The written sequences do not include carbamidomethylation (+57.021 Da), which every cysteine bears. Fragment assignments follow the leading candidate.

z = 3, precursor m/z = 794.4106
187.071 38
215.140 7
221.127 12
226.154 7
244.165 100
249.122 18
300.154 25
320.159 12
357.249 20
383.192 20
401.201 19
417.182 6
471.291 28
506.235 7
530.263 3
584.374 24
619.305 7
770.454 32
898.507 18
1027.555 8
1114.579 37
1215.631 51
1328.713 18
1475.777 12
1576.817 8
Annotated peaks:
244.165: y2 +PK
357.249: y3 +L
471.291: y4 +N
584.374: y5 +L
770.454: y6 +W
898.507: y7 +Q
1027.555: y8 +E
1114.579: y9 +S
1215.631: y10 +T
1328.713: y11 +L
1475.777: y12 +F
1576.817: y13 +T
187.071: b2 +DA
300.154: b3 +I
401.201: b4 +T
619.305: b6 +FA
226.154: y2-H2O
383.192: b4-H2O
530.263: b5-H2O
215.140: internal-IT
221.127: internal-TF-CO
249.122: internal-TF
320.159: internal-TFA
506.235: internal-TFAW
Possible peptides: {"DAITFAWTFLTSEQWLNLPK": "near certain, 99%"}
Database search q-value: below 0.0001
Protein: Alanine--tRNA ligase (alaS, Q88EI8)
Species: Pseudomonas putida
Order not fixed by the main ion series: D1-A2, F5-A6, P19-K20

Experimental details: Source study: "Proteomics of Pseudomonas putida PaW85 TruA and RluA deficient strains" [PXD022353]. Sample organism: Pseudomonas putida KT2440. The sample: strain: PaW85 (KT2440 isogenic); material: whole cells; genotype: wild type; medium: M9 glucose + casamino acids; time: mid-log phase. Cleaved with trypsin. Instrument = LTQ Orbitrap XL.